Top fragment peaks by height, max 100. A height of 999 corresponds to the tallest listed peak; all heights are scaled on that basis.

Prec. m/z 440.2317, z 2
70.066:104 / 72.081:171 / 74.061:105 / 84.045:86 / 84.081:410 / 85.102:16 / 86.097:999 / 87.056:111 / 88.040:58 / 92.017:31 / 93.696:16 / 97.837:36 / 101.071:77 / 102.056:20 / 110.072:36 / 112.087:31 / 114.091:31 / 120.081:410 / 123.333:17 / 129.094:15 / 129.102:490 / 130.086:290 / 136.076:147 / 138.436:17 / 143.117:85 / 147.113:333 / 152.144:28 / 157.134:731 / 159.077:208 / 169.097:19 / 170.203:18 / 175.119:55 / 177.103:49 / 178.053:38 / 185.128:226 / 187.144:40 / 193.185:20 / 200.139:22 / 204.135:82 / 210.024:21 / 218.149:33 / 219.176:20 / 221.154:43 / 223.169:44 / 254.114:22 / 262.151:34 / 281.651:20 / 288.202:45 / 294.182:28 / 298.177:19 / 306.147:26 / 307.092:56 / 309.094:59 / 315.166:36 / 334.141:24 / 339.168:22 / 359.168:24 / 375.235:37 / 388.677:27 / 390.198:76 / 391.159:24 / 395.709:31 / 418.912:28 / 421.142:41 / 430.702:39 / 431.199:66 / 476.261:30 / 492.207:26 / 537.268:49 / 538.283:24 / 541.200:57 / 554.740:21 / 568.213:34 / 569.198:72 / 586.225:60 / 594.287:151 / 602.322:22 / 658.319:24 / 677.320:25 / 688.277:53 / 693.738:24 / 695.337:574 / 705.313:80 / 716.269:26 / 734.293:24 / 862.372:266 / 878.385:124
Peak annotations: 74.061 (Imm-T), 84.081 (Imm-K-NH3), 86.097 (Imm-L/I), 120.081 (Imm-F), 129.102 (y1-H2O), 130.086 (y1-NH3), 147.113 (y1), 157.134 (a2), 159.077 (int TG), 185.128 (b2), 204.135 (y2), 306.147 (int TGF), 334.141 (int FE[Carbamidomethyl]), 339.168 (y6-H2O++), 390.198 (y3), 391.159 (int GFE[Carbamidomethyl]), 395.709 (y7-H2O++), 492.207 (int TGFE[Carbamidomethyl]), 537.268 (y4), 594.287 (y5), 658.319 (b6-H2O), 677.320 (y6-H2O), 695.337 (y6)
Rank 1: ALTGFE[Carbamidomethyl]GK
Confidence: strong
Runners-up: n/a
Monoisotopic mass: 878.4498 Da
Precursor error: -1.1 ppm
Protein match: Chemotaxis protein MotB (SAMN05444388_10823, A0A1M6PAU9)
Protein's organism: Flavobacterium johnsoniae
Precursor neutral mass: 878.449 Da
Order not shown by the fragments: A1-L2

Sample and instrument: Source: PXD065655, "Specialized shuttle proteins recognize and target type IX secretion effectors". Sample organism: Flavobacterium johnsoniae. Digested with trypsin. Data were collected on Q Exactive Plus. Peaks come from MaxQuant's processed lists, in which most multiply charged fragments are given as 1+.